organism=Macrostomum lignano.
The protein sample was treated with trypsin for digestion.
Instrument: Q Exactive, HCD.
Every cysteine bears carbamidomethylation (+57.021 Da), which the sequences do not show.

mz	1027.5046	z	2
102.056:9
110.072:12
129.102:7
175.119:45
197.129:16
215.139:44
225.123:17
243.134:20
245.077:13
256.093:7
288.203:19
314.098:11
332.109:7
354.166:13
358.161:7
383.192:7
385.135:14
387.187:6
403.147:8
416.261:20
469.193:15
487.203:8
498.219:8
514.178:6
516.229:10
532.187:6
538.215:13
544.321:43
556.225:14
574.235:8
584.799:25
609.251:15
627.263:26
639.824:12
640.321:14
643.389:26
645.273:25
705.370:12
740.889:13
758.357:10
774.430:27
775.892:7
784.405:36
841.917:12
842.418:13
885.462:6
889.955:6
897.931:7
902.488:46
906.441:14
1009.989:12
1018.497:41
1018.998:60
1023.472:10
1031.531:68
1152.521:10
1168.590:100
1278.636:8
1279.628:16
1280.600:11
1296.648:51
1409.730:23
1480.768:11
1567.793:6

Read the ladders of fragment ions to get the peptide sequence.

Precursor: m/z 1027.5046; charge: 2+; neutral mass: 2052.995 Da.

y ions read from the C-terminal end; the starting point is water plus a proton (19.018):
y1 175.119: +156.101 = R
y2 288.203: +113.084 = L/I
y3 416.261: +128.058 = Q
y4 544.321: +128.060 = Q
y5 643.389: +99.068 = V
y6 774.430: +131.041 = M
y7 902.488: +128.058 = Q
y8 1031.531: +129.043 = E
y9 1168.590: +137.059 = H
y10 1296.648: +128.058 = Q
y11 1409.730: +113.082 = L/I
y12 1480.768: +71.038 = A
y13 1567.793: +87.025 = S
Subtract the last y ion from the whole peptide (MH+): 486.21 = a stretch of undetermined residues

Starting from a proton (1.007), the b series reads from the N-terminus:
b2 243.134: +242.127 = a gap that may be E + L/I, or K + N (this step gives no order)
b4 487.203: +244.069 = a gap that may be D + E, or M(+15.99) + P (this step gives no order)
b5 574.235: +87.032 = S
b6 645.273: +71.038 = A
b7 758.357: +113.084 = L/I
b9 1023.472: +265.115 = a gap that may be H + Q (this step gives no order)
b10 1152.521: +129.049 = E

Combined: [242.127][244.069]SALQHEQMVQQLR. These steps give only the mass of each gap. Each L may be isoleucine.

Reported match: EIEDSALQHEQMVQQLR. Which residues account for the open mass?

EI accounts for the 242.127 gap (calc. 242.127).
ED accounts for the 244.069 gap (calc. 244.070).
The whole peptide comes to 2052.990 Da, against 2052.995 measured.

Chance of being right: 99%
Fragment annotation: 175.119 is y1, 288.203 is y2, 416.261 is y3, 544.321 is y4, 643.389 is y5, 774.430 is y6, 902.488 is y7, 1031.531 is y8, 1168.590 is y9, 584.799 is y9 2+, 1296.648 is y10, 1409.730 is y11, 705.370 is y11 2+, 1480.768 is y12, 740.889 is y12 2+, 1567.793 is y13, 784.405 is y13 2+, 841.917 is y14 2+, 906.441 is y15 2+, 243.134 is b2, 487.203 is b4, 574.235 is b5, 645.273 is b6, 758.357 is b7, 1023.472 is b9, 1152.521 is b10, 885.462 is y7-NH3, 1278.636 is y10-H2O, 1279.628 is y10-NH3, 639.824 is y10-H2O 2+, 775.892 is y13-NH3 2+, 897.931 is y15-NH3 2+, 225.123 is b2-H2O, 354.166 is b3-H2O, 469.193 is b4-H2O, 556.225 is b5-H2O, 627.263 is b6-H2O, 102.056 is a1, 215.139 is a2, 1018.497 is precursor-H2O 2+, 1018.998 is precursor-NH3 2+, 245.077 is internal ED, 314.098 is internal EDS-H2O, 332.109 is internal EDS, 358.161 is internal IED, 387.187 is internal DSAL, 403.147 is internal EDSA, 110.072 is imm(H), 640.321 is y10-H2O 2+ isotope, 842.418 is y14 2+ isotope